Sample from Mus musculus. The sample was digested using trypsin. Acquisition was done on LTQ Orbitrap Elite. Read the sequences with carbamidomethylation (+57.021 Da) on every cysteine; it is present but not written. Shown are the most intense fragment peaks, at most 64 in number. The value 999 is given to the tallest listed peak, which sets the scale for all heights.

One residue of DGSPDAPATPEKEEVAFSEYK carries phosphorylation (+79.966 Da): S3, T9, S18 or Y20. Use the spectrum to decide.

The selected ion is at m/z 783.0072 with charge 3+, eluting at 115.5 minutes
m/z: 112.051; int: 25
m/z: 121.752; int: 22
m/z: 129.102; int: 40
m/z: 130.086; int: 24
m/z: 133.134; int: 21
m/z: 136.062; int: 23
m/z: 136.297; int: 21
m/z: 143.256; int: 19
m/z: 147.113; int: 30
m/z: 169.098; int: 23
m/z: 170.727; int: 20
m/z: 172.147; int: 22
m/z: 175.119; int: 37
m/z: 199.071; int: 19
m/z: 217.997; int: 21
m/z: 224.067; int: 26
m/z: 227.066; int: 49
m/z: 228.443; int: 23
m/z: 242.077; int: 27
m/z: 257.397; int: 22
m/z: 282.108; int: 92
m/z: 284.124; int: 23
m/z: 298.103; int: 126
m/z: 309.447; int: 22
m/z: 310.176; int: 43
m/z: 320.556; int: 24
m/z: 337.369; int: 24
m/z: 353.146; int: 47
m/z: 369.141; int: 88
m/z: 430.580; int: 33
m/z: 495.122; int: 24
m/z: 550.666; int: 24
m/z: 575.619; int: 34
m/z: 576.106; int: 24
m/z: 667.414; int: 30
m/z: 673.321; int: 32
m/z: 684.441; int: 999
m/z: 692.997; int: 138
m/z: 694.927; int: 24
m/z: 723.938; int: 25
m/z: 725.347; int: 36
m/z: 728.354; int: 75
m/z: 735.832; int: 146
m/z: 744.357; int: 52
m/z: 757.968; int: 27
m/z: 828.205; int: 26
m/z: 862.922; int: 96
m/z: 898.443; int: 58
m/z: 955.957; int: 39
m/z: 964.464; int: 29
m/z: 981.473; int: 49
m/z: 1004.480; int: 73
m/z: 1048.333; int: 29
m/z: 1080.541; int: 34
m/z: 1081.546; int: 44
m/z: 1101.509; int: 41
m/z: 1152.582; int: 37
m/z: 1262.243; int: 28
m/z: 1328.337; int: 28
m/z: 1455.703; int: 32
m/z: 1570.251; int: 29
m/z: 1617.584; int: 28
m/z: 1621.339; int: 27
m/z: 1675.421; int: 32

Putting the modification on S3 matches y15^2 at 862.922, y16^2 at 898.443 and y18^2 at 1004.480; putting it on T9 does not. S3, not S18, is consistent with y12^2 at 728.354, y15^2 at 862.922 and y18^2 at 1004.480. With the modification on S3 there is a fit to y12^2 at 728.354, y15^2 at 862.922 and y18^2 at 1004.480; with it on Y20 there is not. Site assignment: S3 (DGS(+79.97)PDAPATPEKEEVAFSEYK).

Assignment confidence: 99%
Ions assigned:
ion	m/z
y1-H2O	129.102
y1-NH3	130.086
y1	147.113
b3-H3PO4	242.077
y2	310.176
y5	673.321
y12^2	728.354
y6	744.357
y15^2	862.922
y16^2	898.443
y17^2	955.957
y18^2	1004.480
y9	1101.509
y12	1455.703